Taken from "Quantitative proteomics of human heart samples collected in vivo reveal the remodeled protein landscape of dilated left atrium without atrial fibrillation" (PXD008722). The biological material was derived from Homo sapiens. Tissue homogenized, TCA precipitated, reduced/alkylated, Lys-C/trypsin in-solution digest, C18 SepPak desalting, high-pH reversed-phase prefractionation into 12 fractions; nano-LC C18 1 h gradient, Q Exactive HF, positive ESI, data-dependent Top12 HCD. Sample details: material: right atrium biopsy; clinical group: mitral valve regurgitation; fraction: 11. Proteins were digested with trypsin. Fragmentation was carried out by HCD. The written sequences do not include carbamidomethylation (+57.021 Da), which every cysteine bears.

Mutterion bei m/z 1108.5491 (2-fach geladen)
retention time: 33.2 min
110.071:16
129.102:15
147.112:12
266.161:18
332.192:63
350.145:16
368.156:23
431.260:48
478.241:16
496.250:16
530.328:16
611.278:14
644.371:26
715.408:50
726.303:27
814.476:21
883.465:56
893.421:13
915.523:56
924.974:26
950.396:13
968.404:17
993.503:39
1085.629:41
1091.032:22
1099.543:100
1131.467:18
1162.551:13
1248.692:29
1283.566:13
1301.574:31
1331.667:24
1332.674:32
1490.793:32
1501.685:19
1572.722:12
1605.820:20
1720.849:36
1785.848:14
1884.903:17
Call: ETHKDDGGQYGITVANVVGQK (firm, 99%)
Mods: none | Precursor mass error: -1.5 ppm | Matched intensity: 87% | Cleavages seen: 15 of 20 | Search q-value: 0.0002 | Taxon: Homo sapiens | Observed mass: 2215.084 Da
Ions assigned:
immonium H	110.071
y1-H2O	129.102
y1	147.112
internal-HK	266.161
y3	332.192
b3-H2O	350.145
b3	368.156
y4	431.260
b4-H2O	478.241
b4	496.250
y5	530.328
b5	611.278
y6	644.371
y7	715.408
b6	726.303
y8	814.476
b17++	893.421
y9	915.523
y18++	924.974
b9-H2O	950.396
b9	968.404
y19++	993.503
y11	1085.629
p-H2O++	1099.543
b10	1131.467
y12	1248.692
b12-H2O	1283.566
b12	1301.574
y15	1490.793
b14	1501.685
b15	1572.722
y16	1605.820
y17	1720.849
b17	1785.848
b18	1884.903